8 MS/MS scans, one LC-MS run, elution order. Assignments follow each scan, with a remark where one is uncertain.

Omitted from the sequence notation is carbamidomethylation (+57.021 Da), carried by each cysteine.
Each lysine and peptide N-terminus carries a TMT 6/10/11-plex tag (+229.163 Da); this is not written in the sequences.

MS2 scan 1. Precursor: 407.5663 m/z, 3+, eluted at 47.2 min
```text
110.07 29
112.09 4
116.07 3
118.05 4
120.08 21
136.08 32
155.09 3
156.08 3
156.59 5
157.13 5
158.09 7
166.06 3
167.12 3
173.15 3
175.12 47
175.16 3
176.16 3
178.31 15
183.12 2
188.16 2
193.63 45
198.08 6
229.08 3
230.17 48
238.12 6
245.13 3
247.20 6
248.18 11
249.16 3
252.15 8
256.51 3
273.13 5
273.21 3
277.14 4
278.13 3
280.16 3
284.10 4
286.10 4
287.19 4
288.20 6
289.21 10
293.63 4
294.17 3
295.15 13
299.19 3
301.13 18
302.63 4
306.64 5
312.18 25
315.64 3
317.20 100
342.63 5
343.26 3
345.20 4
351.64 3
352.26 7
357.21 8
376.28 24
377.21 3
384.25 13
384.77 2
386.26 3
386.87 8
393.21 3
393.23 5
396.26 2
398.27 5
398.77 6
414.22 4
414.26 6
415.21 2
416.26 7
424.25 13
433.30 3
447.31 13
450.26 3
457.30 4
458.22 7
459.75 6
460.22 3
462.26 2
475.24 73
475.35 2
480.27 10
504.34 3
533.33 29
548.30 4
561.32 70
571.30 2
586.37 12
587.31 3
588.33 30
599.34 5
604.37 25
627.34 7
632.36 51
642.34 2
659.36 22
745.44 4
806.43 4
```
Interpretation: SPFAIYHR isolated at M+1 0.99
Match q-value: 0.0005
Assignments: 110.07 imm H | 112.09 imm R-NH3 | 120.08 imm F | 136.08 imm Y | 156.59 y2^2+ | 158.09 y1-NH3 | 175.12 y1 | 230.17 whole tag | 238.12 y3^2+ | 245.13 internal PF | 273.13 internal YH-CO | 289.21 a1 | 294.17 y2-H2O | 295.15 y2-NH3 | 301.13 internal YH | 312.18 y2 | 317.20 b1 | 386.26 a2 | 414.26 b2 | 458.22 y3-NH3 | 475.24 y3 | 533.33 a3 | 561.32 b3 | 571.30 y4-NH3 | 588.33 y4 | 604.37 a4 | 632.36 b4 | 642.34 y5-NH3 | 659.36 y5 | 745.44 b5 | 806.43 y6

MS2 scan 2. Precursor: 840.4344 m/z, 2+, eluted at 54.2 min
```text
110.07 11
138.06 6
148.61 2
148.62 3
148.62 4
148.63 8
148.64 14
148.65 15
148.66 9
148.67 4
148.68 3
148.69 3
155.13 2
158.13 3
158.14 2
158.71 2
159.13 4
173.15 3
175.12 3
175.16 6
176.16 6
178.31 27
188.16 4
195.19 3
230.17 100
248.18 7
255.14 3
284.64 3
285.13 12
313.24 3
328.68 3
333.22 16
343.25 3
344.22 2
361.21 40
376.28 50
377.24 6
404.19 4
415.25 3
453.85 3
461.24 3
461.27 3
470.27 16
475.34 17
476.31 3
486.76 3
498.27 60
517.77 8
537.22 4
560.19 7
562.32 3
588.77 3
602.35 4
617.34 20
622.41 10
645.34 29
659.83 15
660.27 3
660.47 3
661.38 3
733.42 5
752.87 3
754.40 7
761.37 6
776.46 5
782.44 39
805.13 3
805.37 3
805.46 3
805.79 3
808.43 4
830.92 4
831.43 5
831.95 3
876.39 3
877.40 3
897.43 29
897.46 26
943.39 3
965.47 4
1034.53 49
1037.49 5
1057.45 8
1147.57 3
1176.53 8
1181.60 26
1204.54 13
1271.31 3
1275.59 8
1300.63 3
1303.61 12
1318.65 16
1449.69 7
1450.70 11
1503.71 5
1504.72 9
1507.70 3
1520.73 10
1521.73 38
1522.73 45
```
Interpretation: MHFHDCFVK isolated at M+1 0.99
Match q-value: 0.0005
Assignments: 110.07 imm H | 230.17 whole tag | 285.13 internal HF | 333.22 a1 | 361.21 b1 | 376.28 y1 | 470.27 a2 | 475.34 y2 | 498.27 b2 | 517.77 y6^2+ | 537.22 internal HFHD | 560.19 internal FHDC | 617.34 a3 | 622.41 y3 | 645.34 b3 | 659.83 y8^2+ | 782.44 y4 | 830.92 parent-H2O^2+ | 897.43 b5 | 897.46 y5 | 1034.53 y6 | 1057.45 b6 | 1181.60 y7 | 1318.65 y8

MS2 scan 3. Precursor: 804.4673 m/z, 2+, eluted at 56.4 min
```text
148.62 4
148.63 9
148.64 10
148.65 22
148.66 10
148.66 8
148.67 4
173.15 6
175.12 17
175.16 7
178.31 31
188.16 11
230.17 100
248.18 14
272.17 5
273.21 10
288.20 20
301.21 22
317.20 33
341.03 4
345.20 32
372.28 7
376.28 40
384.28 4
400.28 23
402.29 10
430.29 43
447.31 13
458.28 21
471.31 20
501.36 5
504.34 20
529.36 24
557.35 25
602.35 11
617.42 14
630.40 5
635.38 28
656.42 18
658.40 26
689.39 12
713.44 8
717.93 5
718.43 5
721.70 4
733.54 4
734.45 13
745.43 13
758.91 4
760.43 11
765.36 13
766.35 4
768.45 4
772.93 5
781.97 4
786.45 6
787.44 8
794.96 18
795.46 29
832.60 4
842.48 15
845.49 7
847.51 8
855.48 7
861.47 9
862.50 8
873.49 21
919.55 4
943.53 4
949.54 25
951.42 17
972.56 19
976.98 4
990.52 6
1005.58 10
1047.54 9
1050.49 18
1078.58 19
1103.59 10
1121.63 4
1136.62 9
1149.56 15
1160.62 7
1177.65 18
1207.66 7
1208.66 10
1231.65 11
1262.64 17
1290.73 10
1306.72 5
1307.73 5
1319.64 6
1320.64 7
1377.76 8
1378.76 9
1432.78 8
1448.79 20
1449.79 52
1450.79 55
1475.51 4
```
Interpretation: SIVESQVMQK isolated at M+1 0.99
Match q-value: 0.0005
Assignments: 230.17 whole tag | 317.20 b1 | 376.28 y1 | 402.29 a2 | 430.29 b2 | 501.36 a3 | 504.34 y2 | 529.36 b3 | 630.40 a4 | 635.38 y3 | 658.40 b4 | 734.45 y4 | 745.43 b5 | 794.96 parent-H2O^2+ | 795.46 parent-NH3^2+ | 845.49 a6 | 855.48 b6-H2O | 862.50 y5 | 873.49 b6 | 949.54 y6 | 972.56 b7 | 1078.58 y7 | 1103.59 b8 | 1160.62 y8-NH3 | 1177.65 y8 | 1231.65 b9 | 1290.73 y9

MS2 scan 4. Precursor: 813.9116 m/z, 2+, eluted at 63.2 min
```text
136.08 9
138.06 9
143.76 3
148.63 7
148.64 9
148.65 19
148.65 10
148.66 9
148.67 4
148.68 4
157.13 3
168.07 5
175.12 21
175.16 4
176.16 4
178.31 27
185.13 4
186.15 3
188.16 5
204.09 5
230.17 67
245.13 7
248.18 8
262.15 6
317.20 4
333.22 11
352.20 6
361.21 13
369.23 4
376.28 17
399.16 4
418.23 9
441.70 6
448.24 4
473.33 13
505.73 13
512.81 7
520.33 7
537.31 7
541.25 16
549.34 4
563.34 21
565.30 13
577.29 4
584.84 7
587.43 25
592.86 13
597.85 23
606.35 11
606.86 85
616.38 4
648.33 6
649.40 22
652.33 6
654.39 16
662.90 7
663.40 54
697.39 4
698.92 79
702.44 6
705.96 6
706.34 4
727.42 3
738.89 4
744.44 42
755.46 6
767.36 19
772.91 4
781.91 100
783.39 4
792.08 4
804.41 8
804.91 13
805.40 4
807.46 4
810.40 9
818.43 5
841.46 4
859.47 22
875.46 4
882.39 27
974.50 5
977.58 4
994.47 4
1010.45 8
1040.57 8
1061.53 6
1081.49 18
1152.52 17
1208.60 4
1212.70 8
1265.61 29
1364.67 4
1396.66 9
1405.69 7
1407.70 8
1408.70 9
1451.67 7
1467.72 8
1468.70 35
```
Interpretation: MGFSDDQAALVSR isolated at M+1 0.99
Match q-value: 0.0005
Assignments: 175.12 y1 | 230.17 whole tag | 245.13 y2-NH3 | 262.15 y2 | 333.22 a1 | 361.21 b1 | 418.23 b2 | 537.31 a3 | 565.30 b3 | 616.38 y6 | 652.33 b4 | 727.42 y7-NH3 | 744.44 y7 | 767.36 b5 | 804.41 parent-H2O^2+ | 804.91 parent-NH3^2+ | 841.46 y8-H2O | 859.47 y8 | 882.39 b6 | 974.50 y9 | 1010.45 b7 | 1061.53 y10 | 1081.49 b8 | 1152.52 b9 | 1208.60 y11 | 1265.61 b10 | 1364.67 b11

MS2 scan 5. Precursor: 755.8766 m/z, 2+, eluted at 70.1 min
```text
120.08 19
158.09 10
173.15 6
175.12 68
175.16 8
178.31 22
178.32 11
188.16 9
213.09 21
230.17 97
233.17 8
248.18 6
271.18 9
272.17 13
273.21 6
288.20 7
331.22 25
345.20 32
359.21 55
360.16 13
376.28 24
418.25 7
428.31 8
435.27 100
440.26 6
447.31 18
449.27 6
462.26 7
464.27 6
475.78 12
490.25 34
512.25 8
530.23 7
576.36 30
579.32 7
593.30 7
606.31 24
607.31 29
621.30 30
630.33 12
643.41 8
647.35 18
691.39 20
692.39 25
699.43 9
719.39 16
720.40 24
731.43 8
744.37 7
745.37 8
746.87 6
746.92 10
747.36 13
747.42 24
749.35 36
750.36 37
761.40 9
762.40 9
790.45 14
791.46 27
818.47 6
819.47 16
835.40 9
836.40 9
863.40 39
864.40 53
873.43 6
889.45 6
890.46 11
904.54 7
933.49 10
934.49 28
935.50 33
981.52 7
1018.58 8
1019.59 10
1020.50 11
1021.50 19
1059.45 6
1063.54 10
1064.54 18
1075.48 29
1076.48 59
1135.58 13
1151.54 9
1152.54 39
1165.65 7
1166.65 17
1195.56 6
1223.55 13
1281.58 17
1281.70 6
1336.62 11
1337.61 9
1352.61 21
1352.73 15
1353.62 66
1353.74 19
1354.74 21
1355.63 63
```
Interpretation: EMMQNPDFLR isolated at M+1 0.99
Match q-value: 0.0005
Assignments: 120.08 imm F | 158.09 y1-NH3 | 175.12 y1 | 230.17 whole tag | 271.18 y2-NH3 | 288.20 y2 | 331.22 a1 | 359.21 b1 | 360.16 internal PDF | 418.25 y3-NH3 | 435.27 y3 | 462.26 a2 | 490.25 b2 | 593.30 a3 | 621.30 b3 | 630.33 y5-NH3 | 647.35 y5 | 744.37 y6-NH3 | 745.37 y6-NH3 isotope | 746.87 parent-NH3^2+ | 749.35 b4 | 750.36 b4 isotope | 761.40 y6 | 762.40 y6 isotope | 835.40 a5 | 836.40 a5 isotope | 863.40 b5 | 864.40 b5 isotope | 889.45 y7 | 890.46 y7 isotope | 1020.50 y8 | 1021.50 y8 isotope | 1075.48 b7 | 1076.48 b7 isotope | 1151.54 y9 | 1152.54 y9 isotope

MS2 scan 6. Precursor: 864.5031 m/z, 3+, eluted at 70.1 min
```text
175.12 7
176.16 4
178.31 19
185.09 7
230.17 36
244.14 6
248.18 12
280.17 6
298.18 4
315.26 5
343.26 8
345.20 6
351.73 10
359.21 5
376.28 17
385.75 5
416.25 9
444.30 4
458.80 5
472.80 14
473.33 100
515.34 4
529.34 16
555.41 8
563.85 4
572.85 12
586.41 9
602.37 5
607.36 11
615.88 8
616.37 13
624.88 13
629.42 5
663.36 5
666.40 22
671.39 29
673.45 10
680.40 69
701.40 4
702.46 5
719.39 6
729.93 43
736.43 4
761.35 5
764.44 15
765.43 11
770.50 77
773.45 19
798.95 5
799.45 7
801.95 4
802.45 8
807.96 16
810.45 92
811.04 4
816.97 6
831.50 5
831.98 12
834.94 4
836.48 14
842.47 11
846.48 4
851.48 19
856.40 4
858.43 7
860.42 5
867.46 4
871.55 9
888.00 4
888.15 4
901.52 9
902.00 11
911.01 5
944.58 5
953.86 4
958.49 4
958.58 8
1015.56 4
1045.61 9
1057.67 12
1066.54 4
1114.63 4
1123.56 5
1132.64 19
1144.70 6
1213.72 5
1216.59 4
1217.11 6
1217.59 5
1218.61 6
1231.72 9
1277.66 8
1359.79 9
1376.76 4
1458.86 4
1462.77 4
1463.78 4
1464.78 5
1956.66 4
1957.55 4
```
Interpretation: KDEILSSQVSSSTPSLPK isolated at M+1 0.99
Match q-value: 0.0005
Assignments: 185.09 internal PS | 230.17 whole tag | 280.17 internal PSL-H2O | 298.18 internal PSL | 351.73 b2^2+ | 376.28 y1 | 385.75 y5^2+ | 416.25 b3^2+ | 472.80 b4^2+ | 473.33 y2 | 529.34 b5^2+ | 563.85 b6-H2O^2+ | 572.85 b6^2+ | 586.41 y3 | 607.36 b7-H2O^2+ | 616.37 b7^2+ | 671.39 b8-H2O^2+ | 673.45 y4 | 680.40 b8^2+ | 702.46 b2 | 729.93 b9^2+ | 764.44 b10-H2O^2+ | 770.50 y5 | 773.45 b10^2+ | 807.96 b11-H2O^2+ | 816.97 b11^2+ | 831.50 b3 | 851.48 b12-H2O^2+ | 871.55 y6 | 902.00 b13-H2O^2+ | 911.01 b13^2+ | 944.58 b4 | 958.58 y7 | 1045.61 y8 | 1057.67 b5 | 1114.63 y9-H2O | 1132.64 y9 | 1144.70 b6 | 1213.72 b7-H2O | 1231.72 b7 | 1359.79 b8 | 1458.86 b9

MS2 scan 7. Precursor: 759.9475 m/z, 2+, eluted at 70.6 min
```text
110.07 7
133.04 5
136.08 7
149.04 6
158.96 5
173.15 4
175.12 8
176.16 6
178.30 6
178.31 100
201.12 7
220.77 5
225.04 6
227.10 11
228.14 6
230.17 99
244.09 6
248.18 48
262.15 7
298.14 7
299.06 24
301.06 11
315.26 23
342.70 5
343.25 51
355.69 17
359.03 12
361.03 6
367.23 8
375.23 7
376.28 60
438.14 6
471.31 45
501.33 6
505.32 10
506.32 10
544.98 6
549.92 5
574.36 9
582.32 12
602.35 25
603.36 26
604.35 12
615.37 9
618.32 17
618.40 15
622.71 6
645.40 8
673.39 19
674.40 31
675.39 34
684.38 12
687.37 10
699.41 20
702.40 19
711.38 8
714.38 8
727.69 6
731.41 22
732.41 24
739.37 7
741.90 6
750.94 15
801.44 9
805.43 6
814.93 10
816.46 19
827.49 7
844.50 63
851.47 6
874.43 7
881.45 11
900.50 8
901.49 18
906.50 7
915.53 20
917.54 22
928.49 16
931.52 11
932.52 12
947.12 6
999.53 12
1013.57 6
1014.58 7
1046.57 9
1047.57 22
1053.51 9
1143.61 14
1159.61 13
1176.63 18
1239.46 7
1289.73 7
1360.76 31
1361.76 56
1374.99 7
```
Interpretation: LQMAPELEK isolated at M+2 0.99
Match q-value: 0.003
Assignments: 230.17 whole tag | 298.14 internal APE | 315.26 a1 | 343.25 b1 | 376.28 y1 | 471.31 b2 | 505.32 y2 | 506.32 y2 isotope | 574.36 a3 | 602.35 b3 | 603.36 b3 isotope | 618.40 y3 | 645.40 a4 | 673.39 b4 | 674.40 b4 isotope | 844.50 y5 | 915.53 y6 | 1046.57 y7 | 1047.57 y7 isotope

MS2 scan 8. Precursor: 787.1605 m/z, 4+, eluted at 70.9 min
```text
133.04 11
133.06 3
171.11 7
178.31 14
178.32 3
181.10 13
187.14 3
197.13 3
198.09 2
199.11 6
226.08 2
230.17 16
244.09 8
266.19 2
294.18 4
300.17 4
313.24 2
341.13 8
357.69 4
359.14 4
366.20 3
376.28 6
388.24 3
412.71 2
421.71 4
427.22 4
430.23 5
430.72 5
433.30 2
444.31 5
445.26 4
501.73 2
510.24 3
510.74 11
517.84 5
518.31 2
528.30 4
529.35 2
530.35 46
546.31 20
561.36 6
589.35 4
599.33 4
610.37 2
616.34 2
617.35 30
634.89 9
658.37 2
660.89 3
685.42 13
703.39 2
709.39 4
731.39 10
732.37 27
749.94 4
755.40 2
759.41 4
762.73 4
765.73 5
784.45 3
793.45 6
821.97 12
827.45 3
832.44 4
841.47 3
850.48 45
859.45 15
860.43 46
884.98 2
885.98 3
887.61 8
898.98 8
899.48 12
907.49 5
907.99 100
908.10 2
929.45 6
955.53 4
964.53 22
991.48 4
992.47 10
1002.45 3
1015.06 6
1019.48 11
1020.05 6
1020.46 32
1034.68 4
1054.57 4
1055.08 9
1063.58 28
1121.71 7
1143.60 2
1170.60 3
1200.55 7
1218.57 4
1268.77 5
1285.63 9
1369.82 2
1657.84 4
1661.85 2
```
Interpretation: GTGTAN(+0.98)QCPTIDGGSETFSFKPGK 0.75 or GTGTANQ(+0.98)CPTIDGGSETFSFKPGK 0.15 or GTGTANQCPTIDGGSETFSFKPGK isolated at M+1 0.05
Assignments (first sequence): 133.04 imm C(cam) | 171.11 internal PT-CO | 181.10 internal PT-H2O | 199.11 internal PT | 230.17 whole tag | 244.09 internal N(+0.98)Q | 341.13 internal CPT-H2O | 359.14 internal CPT | 376.28 y1 | 388.24 b2 | 427.22 internal PTID | 433.30 y2 | 444.31 y4^2+ | 445.26 b3 | 517.84 y5^2+ | 518.31 a4 | 528.30 b4-H2O | 530.35 y3 | 546.31 b4 | 561.36 y6^2+ | 589.35 a5 | 599.33 b5-H2O | 617.35 b5 | 634.89 y7^2+ | 685.42 y8^2+ | 709.39 y16^3+ | 732.37 b6 | 749.94 y9^2+ | 762.73 y17^3+ | 784.45 y10-H2O^2+ | 793.45 y10^2+ | 821.97 y11^2+ | 832.44 a7 | 841.47 y12-H2O^2+ | 850.48 y12^2+ | 860.43 b7 | 887.61 y4 | 898.98 y13-H2O^2+ | 899.48 y13-NH3^2+ | 907.99 y13^2+ | 955.53 y14-H2O^2+ | 964.53 y14^2+ | 992.47 a8 | 1002.45 b8-H2O | 1015.06 y15^2+ | 1020.46 b8 | 1034.68 y5 | 1054.57 y16-H2O^2+ | 1055.08 y16-NH3^2+ | 1063.58 y16^2+ | 1121.71 y6 | 1143.60 y17^2+ | 1200.55 b10-H2O | 1218.57 b10 | 1268.77 y7 | 1369.82 y8

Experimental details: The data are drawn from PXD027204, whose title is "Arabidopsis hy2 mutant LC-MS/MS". In terms of species, the sample is from Arabidopsis thaliana. Sample conditions: strain: Col-4; material: seedlings; genotype: wild type; medium: half-strength Murashige and Skoog, 1% sucrose, agar; fraction: 5. The proteins had been digested by trypsin. The mass spectrometer used was Orbitrap Fusion Lumos, with HCD as the fragmentation method.